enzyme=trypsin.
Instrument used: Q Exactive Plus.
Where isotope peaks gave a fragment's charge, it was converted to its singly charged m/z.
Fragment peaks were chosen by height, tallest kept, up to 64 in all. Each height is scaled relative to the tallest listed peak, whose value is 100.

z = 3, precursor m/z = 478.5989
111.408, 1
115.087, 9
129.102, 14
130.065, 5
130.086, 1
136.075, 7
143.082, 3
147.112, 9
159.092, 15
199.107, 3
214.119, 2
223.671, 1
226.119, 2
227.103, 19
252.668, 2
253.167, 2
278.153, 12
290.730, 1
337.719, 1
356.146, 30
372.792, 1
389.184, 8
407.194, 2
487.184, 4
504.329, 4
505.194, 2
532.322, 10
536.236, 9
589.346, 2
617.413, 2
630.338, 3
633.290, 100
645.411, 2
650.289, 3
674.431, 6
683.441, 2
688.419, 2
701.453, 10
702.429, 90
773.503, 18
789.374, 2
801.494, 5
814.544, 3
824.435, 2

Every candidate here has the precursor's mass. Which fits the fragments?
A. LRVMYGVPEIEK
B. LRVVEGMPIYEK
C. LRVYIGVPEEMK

Answer: C

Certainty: 0.99
Fragment ions:
147.112,y1
278.153,y2
407.194,y3
536.236,y4
633.290,y5
789.374,y7
532.322,b4
645.411,b5
702.429,b6
801.494,b7
129.102,y1-H2O
130.086,y1-NH3
389.184,y3-H2O
253.167,b2-NH3
504.329,a4
617.413,a5
674.431,a6
773.503,a7
199.107,internal PE-CO
227.103,internal PE
356.146,internal PEE
487.184,internal PEEM
136.075,immonium Y